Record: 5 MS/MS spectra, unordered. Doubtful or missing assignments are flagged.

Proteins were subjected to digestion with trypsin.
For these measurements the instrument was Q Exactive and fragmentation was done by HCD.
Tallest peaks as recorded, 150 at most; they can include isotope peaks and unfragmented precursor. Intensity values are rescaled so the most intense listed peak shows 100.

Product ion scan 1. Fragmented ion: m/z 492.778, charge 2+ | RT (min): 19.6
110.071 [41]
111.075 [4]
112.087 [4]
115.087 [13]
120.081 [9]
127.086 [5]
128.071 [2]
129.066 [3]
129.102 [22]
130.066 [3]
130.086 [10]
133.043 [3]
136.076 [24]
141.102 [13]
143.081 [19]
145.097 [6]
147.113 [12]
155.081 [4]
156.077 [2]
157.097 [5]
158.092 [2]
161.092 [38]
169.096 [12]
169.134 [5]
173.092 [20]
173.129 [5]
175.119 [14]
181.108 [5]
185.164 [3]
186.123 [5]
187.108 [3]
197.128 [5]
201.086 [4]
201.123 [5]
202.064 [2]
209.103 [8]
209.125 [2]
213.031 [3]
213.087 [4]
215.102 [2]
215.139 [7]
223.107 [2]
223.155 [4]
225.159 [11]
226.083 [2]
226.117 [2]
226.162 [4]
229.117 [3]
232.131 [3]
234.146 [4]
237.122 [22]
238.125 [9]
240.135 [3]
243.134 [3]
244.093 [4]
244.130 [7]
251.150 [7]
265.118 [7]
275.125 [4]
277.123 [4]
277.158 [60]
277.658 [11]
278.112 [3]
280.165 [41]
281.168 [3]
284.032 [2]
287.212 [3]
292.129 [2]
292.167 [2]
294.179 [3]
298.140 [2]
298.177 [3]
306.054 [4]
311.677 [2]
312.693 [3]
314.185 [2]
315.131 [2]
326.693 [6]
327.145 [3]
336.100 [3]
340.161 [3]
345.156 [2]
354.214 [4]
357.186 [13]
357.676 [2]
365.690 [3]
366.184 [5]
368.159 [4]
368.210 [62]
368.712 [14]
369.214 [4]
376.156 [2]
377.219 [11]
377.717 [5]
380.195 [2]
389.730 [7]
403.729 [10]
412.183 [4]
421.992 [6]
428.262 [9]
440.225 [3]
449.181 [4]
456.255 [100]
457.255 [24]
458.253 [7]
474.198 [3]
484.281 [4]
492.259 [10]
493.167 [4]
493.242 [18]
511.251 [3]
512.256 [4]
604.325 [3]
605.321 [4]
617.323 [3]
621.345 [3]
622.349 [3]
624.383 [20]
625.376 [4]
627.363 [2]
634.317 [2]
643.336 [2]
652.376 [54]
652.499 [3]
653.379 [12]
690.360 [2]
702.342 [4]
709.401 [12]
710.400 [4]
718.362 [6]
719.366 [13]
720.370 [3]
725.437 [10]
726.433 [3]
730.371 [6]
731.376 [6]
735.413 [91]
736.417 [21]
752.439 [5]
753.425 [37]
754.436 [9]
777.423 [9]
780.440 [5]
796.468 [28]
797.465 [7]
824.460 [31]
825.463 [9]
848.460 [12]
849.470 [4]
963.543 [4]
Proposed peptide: RAEVPVTAAA
Match confidence: 80%
Other possibilities: other [20%]
Fragment ions: R-NH3 immonium (112.09); y2-H2O (143.08); internal TA-CO (145.10); internal TA-H2O (155.08); y2 (161.09); internal VP-CO (169.13); internal TA (173.09); internal VT-CO (173.13); internal VP (197.13); internal AE (201.09); internal VT (201.12); internal TAA-H2O (226.12); internal EV (229.12); y3 (232.13); internal TAA (244.13); b5^2 (277.16); b5^2 M+1 (277.66); internal PVT-H2O (280.17); internal PVT-H2O M+1 (281.17); internal PVT (298.18); b6^2 (326.69); b3-NH3 (340.16); b3 (357.19); b7-H2O^2 (368.21); b7-H2O^2 M+1 (368.71); internal PVTA (369.21); b7^2 (377.22); b8-H2O^2 (403.73); a4 (428.26); b4 (456.26); b4 M+1 (457.26); a6 (624.38); b6 (652.38); b6 M+1 (653.38); b7-H2O (735.41); b7-H2O M+1 (736.42); b7 (753.43); a8 (796.47); a8 M+1 (797.47); b8 (824.46); b8 M+1 (825.46)

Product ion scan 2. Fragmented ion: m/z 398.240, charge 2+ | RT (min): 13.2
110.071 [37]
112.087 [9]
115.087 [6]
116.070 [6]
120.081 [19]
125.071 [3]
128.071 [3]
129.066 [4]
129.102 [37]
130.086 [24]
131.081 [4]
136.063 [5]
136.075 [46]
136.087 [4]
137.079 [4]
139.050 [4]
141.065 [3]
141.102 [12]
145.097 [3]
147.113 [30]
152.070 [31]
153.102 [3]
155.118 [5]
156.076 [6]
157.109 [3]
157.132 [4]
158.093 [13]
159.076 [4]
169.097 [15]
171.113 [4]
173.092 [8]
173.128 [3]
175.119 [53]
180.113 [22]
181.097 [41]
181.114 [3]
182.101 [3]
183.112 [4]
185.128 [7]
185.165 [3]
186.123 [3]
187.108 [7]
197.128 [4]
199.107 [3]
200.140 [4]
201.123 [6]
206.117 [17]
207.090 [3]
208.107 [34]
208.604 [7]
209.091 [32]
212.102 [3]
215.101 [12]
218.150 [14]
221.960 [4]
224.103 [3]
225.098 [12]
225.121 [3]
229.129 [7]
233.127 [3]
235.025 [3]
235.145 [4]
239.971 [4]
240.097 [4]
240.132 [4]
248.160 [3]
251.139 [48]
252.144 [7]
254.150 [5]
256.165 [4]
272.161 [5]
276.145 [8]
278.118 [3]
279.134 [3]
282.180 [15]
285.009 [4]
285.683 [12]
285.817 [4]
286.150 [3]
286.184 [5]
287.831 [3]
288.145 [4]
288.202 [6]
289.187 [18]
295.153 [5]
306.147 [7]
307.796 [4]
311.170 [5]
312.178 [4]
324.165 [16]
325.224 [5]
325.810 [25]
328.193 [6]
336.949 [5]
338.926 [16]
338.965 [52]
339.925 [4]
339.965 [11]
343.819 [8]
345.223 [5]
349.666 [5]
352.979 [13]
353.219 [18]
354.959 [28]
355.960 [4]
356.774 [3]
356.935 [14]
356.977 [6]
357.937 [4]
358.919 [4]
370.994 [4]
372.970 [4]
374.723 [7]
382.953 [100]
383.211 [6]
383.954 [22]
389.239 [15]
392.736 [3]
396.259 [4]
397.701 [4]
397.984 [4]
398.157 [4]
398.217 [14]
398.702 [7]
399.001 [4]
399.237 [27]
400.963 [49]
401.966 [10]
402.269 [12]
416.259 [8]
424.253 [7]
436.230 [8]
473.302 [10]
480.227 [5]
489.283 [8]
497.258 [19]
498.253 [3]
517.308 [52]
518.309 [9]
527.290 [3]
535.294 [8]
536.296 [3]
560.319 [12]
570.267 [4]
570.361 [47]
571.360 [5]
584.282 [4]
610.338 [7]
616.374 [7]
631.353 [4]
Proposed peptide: QPPALAAK
Match confidence: 95%
Other possibilities: none found
Fragment ions: y1-H2O (129.10); y1-NH3 (130.09); y1 (147.11); y2-H2O (200.14); y2-NH3 (201.12); b2-H2O (208.11); b2-NH3 (209.09); y2 (218.15); internal ALA (256.17); y3-NH3 (272.16); internal PAL (282.18); y6^2 (285.68); y6^2 M+1 (286.18); y3 (289.19); b3-NH3 (306.15); internal PALA (353.22); precursor-H2O^2 (389.24); y4 (402.27); internal PALAA (424.25); y5 (473.30); b5-H2O (489.28); b6-H2O (560.32); y6 (570.36); y6 M+1 (571.36); b7-H2O (631.35)

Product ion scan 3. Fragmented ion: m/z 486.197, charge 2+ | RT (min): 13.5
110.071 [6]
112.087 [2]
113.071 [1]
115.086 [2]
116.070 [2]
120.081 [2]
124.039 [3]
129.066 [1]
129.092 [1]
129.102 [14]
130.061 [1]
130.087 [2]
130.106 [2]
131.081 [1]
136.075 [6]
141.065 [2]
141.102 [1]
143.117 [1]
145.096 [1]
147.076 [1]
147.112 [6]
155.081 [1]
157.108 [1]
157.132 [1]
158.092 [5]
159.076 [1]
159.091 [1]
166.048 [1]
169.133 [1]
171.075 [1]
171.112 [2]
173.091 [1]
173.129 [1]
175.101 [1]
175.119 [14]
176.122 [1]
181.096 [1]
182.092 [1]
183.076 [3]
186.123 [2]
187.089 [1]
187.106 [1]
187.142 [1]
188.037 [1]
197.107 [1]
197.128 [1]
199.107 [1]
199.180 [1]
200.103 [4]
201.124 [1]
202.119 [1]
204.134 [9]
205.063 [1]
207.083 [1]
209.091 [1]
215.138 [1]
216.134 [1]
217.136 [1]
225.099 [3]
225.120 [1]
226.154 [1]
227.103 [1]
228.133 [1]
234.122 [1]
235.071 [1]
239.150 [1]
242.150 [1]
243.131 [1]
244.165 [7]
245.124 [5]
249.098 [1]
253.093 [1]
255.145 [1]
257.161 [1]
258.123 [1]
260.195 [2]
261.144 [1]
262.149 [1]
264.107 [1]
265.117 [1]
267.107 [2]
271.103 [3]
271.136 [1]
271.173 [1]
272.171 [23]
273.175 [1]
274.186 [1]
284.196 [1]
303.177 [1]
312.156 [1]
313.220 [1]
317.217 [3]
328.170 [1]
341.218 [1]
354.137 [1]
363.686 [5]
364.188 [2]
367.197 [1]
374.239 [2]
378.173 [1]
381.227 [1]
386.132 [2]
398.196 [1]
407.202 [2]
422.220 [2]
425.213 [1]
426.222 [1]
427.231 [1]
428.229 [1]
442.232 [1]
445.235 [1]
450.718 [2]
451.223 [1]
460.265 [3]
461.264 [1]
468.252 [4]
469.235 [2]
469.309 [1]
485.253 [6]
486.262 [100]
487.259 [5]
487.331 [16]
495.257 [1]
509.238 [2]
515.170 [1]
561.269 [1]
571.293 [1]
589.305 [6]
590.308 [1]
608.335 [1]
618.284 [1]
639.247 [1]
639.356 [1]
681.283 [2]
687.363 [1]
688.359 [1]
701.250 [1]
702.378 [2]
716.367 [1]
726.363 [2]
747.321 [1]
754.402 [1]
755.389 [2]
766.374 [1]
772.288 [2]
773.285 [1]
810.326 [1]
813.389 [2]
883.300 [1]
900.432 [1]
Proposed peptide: AQAWEDHD
Match confidence: 75%
Other possibilities: other [25%]
Fragment ions: H immonium (110.07); W immonium (159.09); b2-H2O (182.09); b2-NH3 (183.08); b2 (200.10); y2-H2O (253.09); y2 (271.10); b3 (271.14); y3 (386.13); y4 (515.17); y5 (701.25); y6 (772.29); y6 M+1 (773.29)

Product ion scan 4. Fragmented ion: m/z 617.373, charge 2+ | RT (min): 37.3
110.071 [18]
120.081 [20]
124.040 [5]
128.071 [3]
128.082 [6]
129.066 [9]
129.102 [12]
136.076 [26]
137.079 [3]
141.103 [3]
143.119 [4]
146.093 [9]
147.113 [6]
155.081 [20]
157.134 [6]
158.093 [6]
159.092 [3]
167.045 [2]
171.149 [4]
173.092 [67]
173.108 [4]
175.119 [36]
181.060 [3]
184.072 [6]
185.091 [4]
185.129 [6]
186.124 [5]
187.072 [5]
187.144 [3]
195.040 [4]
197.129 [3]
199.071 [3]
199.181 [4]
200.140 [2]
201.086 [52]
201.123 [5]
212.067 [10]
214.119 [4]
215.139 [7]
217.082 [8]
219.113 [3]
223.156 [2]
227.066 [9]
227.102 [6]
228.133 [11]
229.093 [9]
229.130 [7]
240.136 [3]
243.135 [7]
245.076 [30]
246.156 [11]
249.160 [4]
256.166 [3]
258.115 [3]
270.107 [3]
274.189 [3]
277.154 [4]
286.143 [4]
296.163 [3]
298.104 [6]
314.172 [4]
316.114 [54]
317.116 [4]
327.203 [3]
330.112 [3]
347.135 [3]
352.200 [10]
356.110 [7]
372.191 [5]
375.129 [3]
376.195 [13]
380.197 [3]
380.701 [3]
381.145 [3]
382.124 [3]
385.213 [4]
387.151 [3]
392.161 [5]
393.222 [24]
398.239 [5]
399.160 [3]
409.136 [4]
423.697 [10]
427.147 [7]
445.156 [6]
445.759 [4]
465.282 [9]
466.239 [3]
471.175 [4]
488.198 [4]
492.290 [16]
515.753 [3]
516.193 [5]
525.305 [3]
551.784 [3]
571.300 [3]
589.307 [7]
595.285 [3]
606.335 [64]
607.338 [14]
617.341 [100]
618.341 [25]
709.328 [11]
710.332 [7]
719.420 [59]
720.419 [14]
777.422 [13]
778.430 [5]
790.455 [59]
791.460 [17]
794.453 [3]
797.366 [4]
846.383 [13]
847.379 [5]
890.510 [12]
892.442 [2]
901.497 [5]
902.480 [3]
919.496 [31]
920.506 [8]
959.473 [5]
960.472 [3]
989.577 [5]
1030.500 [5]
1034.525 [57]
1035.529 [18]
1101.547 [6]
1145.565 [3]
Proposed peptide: none found

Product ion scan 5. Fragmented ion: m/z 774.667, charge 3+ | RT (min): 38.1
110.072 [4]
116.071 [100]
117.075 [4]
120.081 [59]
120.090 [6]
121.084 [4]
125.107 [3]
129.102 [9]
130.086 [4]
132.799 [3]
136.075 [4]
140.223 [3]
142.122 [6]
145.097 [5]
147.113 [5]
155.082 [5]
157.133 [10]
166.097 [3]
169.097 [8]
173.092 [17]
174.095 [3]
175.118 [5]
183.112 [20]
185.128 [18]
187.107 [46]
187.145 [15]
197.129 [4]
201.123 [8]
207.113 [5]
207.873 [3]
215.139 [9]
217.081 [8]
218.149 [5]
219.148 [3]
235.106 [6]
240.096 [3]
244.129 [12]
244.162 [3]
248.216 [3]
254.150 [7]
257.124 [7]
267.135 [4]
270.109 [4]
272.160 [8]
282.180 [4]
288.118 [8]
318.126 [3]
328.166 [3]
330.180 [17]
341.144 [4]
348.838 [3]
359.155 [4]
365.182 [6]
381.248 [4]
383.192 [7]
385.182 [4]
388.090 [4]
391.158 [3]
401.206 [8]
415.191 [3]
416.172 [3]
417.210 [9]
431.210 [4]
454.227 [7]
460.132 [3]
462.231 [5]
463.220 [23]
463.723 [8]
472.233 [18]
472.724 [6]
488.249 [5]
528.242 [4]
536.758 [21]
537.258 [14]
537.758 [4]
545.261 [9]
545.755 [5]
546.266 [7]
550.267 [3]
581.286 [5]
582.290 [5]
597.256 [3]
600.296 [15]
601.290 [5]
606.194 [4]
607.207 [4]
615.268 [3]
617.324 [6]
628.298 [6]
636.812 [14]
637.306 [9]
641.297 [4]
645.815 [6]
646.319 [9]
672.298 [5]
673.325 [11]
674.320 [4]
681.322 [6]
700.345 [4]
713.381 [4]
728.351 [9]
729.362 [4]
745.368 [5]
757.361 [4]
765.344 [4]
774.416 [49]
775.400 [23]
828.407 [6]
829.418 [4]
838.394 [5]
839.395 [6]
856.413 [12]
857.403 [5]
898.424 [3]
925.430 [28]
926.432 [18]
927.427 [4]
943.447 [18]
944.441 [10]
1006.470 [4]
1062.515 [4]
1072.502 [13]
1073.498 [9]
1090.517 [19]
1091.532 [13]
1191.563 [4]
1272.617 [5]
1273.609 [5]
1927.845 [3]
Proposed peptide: no reliable match